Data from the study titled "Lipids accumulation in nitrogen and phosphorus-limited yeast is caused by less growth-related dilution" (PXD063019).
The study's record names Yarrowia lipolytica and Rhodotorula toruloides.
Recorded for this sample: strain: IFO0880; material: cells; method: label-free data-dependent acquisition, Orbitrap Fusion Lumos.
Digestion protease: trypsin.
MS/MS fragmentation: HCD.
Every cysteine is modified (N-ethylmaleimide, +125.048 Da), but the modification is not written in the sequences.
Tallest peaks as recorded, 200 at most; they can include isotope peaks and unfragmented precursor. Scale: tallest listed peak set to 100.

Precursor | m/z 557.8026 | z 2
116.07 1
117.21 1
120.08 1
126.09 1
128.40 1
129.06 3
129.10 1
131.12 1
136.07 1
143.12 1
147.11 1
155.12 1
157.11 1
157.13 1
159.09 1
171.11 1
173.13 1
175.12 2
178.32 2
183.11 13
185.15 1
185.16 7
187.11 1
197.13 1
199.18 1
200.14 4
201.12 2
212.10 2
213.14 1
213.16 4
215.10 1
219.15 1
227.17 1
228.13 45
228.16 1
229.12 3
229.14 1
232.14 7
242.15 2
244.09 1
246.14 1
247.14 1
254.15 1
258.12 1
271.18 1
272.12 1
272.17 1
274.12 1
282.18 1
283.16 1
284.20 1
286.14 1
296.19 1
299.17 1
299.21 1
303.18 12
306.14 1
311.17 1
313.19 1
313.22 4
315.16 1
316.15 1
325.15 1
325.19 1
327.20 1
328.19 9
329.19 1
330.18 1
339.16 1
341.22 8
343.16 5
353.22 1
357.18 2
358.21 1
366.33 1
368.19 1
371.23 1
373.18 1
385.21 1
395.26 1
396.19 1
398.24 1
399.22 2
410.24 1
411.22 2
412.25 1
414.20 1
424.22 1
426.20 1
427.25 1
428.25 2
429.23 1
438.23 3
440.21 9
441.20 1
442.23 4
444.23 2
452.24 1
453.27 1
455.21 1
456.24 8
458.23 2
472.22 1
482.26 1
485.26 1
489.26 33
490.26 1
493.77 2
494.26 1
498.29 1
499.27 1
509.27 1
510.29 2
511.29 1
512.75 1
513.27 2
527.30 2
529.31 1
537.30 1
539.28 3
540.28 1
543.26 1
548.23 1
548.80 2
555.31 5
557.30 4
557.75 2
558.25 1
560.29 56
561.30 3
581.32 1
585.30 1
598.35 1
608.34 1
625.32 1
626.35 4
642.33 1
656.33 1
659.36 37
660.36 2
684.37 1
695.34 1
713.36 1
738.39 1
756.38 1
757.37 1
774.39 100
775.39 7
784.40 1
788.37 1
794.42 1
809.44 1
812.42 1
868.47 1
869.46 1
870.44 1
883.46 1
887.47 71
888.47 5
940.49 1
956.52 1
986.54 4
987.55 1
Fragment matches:
175.12 → y1
232.14 → y2
303.18 → y3
489.26 → y4
560.29 → y5
659.36 → y6
330.18 → y6++
774.39 → y7
887.47 → y8
444.23 → y8++
986.54 → y9
493.77 → y9++
129.06 → b2
228.13 → b3
341.22 → b4
456.24 → b5
555.31 → b6
626.35 → b7
812.42 → b8
883.46 → b9
940.49 → b10
157.11 → y1-H2O
472.22 → y4-NH3
543.26 → y5-NH3
642.33 → y6-NH3
756.38 → y7-H2O
869.46 → y8-H2O
870.44 → y8-NH3
485.26 → y9-NH3++
438.23 → b5-H2O
537.30 → b6-H2O
608.34 → b7-H2O
794.42 → b8-H2O
200.14 → a3
313.22 → a4
428.25 → a5
548.80 → precursor-H2O++
143.12 → AV-CO internal
171.11 → AV internal
185.16 → VL-CO internal
187.11 → DV-CO internal
201.12 → LD-CO internal
213.16 → VL internal
215.10 → DV internal
229.12 → LD internal
258.12 → AW internal
284.20 → AVL internal
328.19 → VLD internal
399.22 → AVLD internal
427.25 → VLDV internal
159.09 → imm(W)
229.14 → b3 13C
329.19 → VLD internal 13C
490.26 → y4 13C
561.30 → y5 13C
660.36 → y6 13C
775.39 → y7 13C
888.47 → y8 13C
987.55 → y9 13C
Peptide call: GAVLDVAWAGR
Chance of being right: 99%
Modified residues: none | Chemical formula: C50H79N15O14 | Theoretical neutral mass: 1113.5931 Da | Intensity explained: 81% | Bond coverage: 9 of 10 | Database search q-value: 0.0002 | Measured neutral mass: 1113.591 Da